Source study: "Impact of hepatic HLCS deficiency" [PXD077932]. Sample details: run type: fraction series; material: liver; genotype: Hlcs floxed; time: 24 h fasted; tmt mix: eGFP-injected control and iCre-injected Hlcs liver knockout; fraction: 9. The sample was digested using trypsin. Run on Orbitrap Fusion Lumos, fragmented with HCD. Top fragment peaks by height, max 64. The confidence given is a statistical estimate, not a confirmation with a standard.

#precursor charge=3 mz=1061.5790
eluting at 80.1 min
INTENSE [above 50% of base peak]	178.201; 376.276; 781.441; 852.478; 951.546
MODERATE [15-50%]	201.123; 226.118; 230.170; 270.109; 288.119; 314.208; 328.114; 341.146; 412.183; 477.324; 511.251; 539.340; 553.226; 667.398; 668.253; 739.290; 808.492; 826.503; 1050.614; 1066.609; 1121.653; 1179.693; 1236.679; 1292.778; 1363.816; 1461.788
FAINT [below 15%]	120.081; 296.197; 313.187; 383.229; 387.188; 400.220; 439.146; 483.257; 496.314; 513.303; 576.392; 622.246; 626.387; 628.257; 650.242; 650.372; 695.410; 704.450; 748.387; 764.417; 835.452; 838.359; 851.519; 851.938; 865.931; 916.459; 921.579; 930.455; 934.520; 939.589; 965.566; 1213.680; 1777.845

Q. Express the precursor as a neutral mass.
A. Mass (neutral) 3181.715 Da, computed as (m/z − 1.00728) × 3.

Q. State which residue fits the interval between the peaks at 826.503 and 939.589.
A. A difference of 113.086 is observed; it matches leucine or isoleucine (L/I), residue mass 113.084.

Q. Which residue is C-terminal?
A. The residue is lysine (K).

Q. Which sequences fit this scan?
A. {"TVLLSLQALLAAAEPDDPQDAVVANQYK(tmt)": "almost certain, 99%"}

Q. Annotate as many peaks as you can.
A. 201.123 b(2); 226.118 int PQ; 230.170 cleaved tag; 296.197 b(3)-H2O; 313.187 int LQA; 314.208 b(3); 328.114 int PDD; 341.146 int DPQ; 376.276 y(1); 400.220 int SLQA; 412.183 int PQDA; 496.314 b(5)-H2O; 511.251 int PQDAV; 539.340 y(2); 553.226 int PDDPQ; 650.372 y(3)-NH3; 667.398 y(3); 668.253 int PDDPQD; 764.417 y(4)-NH3; 781.441 y(4); 808.492 b(8)-H2O; 826.503 b(8); 835.452 y(5)-NH3; 852.478 y(5); 921.579 b(9)-H2O; 934.520 y(6)-NH3; 939.589 b(9); 951.546 y(6); 1050.614 y(7); 1121.653 y(8); 1236.679 y(9); 1461.788 y(11)

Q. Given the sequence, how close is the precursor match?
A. The m/z should be 1061.5764 in theory, so the error is +2.5 ppm.

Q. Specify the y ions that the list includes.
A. y1, y2, y3, y4, y5, y6, y7, y8, y9 and y11.